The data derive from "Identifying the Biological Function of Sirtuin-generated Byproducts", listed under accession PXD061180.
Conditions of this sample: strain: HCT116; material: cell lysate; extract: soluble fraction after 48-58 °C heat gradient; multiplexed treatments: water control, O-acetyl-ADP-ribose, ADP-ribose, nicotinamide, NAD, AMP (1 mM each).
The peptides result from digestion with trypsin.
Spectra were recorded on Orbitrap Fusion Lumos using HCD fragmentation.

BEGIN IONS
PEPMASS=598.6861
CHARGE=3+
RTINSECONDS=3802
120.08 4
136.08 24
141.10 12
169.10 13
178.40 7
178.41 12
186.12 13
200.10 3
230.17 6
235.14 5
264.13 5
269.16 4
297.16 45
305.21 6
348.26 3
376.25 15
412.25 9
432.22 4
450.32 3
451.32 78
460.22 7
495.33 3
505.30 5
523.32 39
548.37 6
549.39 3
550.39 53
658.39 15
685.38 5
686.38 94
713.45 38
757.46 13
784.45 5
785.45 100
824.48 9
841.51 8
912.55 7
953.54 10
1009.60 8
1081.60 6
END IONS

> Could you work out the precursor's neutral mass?
1793.036 Da; that is (m/z − 1.00728) times 3.

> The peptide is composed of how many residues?
It has 10 residues.

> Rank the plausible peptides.
#1 (tmtpro)-AFYVPAQYVK(tmtpro) (confident)

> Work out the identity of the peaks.
m/z 120.08: immonium F
m/z 136.08: immonium Y
m/z 141.10: PA-CO internal
m/z 169.10: PA internal
m/z 200.10: AQ internal
m/z 297.16: PAQ internal
m/z 305.21: cleaved tag
m/z 348.26: a1
m/z 376.25: b1
m/z 451.32: y1
m/z 460.22: PAQY internal
m/z 495.33: a2
m/z 505.30: y6++
m/z 523.32: b2
m/z 550.39: y2
m/z 658.39: a3
m/z 686.38: b3
m/z 713.45: y3
m/z 757.46: a4
m/z 785.45: b4
m/z 824.48: y4-NH3
m/z 841.51: y4
m/z 912.55: y5
m/z 953.54: b6
m/z 1009.60: y6
m/z 1081.60: b7

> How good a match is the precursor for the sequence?
Using the theoretical m/z of 598.6864, one obtains an error of -0.5 ppm.

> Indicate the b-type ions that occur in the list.
b1, b2, b3, b4, b6 and b7.

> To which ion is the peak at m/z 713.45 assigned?
The ion at m/z 713.45 is y3, corresponding to the last 3 residues (YVK), charge 1+.

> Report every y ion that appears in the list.
y1, y2, y3, y4, y5 and y6.